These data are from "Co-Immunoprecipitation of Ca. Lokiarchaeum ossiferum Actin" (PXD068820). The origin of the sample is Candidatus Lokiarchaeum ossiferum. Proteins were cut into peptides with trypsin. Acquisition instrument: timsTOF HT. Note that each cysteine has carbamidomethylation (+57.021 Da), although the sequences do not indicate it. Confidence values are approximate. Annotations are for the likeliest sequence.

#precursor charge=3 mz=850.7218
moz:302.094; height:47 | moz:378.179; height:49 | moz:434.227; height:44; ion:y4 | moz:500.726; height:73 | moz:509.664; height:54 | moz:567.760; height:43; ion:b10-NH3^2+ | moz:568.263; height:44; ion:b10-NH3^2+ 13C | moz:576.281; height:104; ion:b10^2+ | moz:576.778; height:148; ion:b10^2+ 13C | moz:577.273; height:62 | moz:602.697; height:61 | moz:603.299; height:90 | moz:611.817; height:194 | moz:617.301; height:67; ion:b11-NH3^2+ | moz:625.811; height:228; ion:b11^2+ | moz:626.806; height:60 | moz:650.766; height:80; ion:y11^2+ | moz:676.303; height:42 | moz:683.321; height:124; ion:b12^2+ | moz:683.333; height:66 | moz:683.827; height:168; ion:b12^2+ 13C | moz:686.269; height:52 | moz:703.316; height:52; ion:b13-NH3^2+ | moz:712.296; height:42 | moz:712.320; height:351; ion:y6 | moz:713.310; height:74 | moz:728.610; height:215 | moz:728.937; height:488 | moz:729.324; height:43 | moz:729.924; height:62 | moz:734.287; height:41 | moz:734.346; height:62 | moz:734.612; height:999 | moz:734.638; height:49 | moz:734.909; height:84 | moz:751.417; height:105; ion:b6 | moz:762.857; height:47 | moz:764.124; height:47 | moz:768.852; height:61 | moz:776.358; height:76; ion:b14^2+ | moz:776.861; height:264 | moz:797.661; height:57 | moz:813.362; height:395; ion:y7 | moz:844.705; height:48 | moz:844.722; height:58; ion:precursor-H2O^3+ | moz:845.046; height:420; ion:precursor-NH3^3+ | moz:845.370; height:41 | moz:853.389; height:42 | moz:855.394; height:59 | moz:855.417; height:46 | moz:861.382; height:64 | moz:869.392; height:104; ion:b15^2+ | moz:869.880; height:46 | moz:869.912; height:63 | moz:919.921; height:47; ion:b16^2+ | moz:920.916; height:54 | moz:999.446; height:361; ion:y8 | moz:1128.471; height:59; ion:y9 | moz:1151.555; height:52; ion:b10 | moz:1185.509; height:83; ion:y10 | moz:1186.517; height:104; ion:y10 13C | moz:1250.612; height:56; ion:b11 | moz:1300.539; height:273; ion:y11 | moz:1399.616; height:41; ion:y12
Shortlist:
* VFK[Methyl]QYANDNGVDGEWTYDDATK [very low, 35%]
Observed mass: 2549.144 Da